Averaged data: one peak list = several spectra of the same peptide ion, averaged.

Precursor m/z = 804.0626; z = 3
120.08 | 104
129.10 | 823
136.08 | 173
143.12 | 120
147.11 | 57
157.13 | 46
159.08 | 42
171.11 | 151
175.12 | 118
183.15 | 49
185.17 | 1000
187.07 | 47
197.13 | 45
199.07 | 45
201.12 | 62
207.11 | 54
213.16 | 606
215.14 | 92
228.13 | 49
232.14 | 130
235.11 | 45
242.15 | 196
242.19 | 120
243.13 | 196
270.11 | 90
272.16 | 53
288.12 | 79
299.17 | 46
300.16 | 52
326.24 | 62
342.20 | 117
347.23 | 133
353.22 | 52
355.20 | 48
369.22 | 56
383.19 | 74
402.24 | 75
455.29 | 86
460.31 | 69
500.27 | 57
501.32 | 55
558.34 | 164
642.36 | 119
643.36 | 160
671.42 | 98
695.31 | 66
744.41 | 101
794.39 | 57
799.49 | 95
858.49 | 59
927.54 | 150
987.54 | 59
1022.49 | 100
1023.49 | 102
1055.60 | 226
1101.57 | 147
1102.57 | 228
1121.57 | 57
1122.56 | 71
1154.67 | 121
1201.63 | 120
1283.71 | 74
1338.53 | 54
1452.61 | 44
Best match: VLESAIANAEHNDGADIDDLKVT, probable, 90%
PTMs: none; Chemical formula: C101H164N28O40; Calculated mass: 2409.1660 Da; Share of listed intensity explained: 31%; Protein match: Large ribosomal subunit protein uL22 (rplV, P61175); Residues whose order the peaks leave open: V1-L2, S4-A5, I6-D19, K21-T23
Fragment ions: 185.17 a2+; 201.12 y2-H2O+; 213.16 b2+; 270.11 internal ESA-H2O; 272.16 internal SAI; 288.12 internal ESA; 299.17 internal IAN; 300.16 internal ADI; 342.20 b3+; 347.23 y3+; 460.31 y4+; 500.27 b5+; 1023.49 b20-H2O++

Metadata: Organism(s): Escherichia coli. Frag. method: HCD.